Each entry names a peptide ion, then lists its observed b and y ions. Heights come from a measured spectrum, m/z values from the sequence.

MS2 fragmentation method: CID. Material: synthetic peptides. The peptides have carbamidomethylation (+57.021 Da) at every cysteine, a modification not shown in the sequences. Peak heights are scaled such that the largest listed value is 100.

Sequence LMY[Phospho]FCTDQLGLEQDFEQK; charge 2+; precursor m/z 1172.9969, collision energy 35
404.214  2 = y3
488.161  11 = b3
551.282  14 = y4
635.230  7 = b4
666.309  10 = y5
667.833  2 = y11(2+)
775.870  5 = y13(2+)
794.368  18 = y6
795.261  11 = b5
855.886  1 = y14(2+)
896.308  4 = b6
923.411  49 = y7
929.420  2 = y15(2+)
1011.335  18 = b7
1036.495  13 = y8
1050.935  11 = y16(2+)
1093.516  100 = y9
1116.455  3 = y17(2+)
1139.394  18 = b8
1206.600  29 = y10
1252.478  35 = b9
1309.499  8 = b10
1334.659  17 = y11
1422.583  25 = b11
1449.686  15 = y12
1550.733  14 = y13
1551.626  25 = b12
1679.684  8 = b13
1710.764  10 = y14
1794.711  8 = b14
1857.832  10 = y15
1941.780  5 = b15

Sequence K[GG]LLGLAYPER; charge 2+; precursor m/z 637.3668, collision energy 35
304.162  2 = y2
356.229  31 = b2
374.703  1 = y6(2+)
401.214  87 = y3
469.313  68 = b3
516.298  4 = y9(2+)
526.335  12 = b4
550.311  1 = b9(2+)
564.278  57 = y4
710.456  40 = b6
748.399  17 = y6
805.420  99 = y7
873.519  70 = b7
918.504  100 = y8
970.572  1 = b8
1031.588  6 = y9
1099.615  4 = b9

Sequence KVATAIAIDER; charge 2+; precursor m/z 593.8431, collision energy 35
175.119  4 = y1
228.171  4 = b2
299.208  7 = b3
304.162  79 = y2
394.219  1 = y7(2+)
400.255  5 = b4
419.188  8 = y3
442.266  2 = b9(2+)
444.743  3 = y8(2+)
471.293  15 = b5
480.261  7 = y9(2+)
506.787  2 = b10(2+)
529.796  6 = y10(2+)
532.273  15 = y4
584.377  59 = b6
603.310  27 = y5
655.414  7 = b7
716.394  27 = y6
768.498  8 = b8
787.431  17 = y7
883.525  100 = b9
888.479  22 = y8
959.516  53 = y9
1012.567  4 = b10
1058.584  34 = y10

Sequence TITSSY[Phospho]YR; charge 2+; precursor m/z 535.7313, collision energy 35
215.139  20 = b2
316.187  9 = b3
338.182  3 = y2
403.219  1 = b4
428.665  23 = y6(2+)
490.251  2 = b5
581.212  6 = y3
668.244  9 = y4
755.276  20 = y5
856.324  100 = y6

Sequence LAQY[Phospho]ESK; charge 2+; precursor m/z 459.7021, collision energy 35
147.113  6 = y1
185.128  36 = b2
234.145  25 = y2
303.612  8 = y4(2+)
313.187  16 = b3
363.187  8 = y3
367.641  83 = y5(2+)
403.160  29 = y6(2+)
556.217  12 = b4
606.217  51 = y4
685.259  27 = b5
734.276  100 = y5
772.291  12 = b6
805.313  30 = y6

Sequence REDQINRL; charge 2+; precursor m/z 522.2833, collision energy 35
286.151  7 = b2
401.178  100 = b3
402.246  21 = y3
456.736  71 = b7(2+)
515.330  4 = y4
529.237  11 = b4
642.321  14 = b5
643.389  96 = y5
756.363  11 = b6
758.416  11 = y6
887.458  7 = y7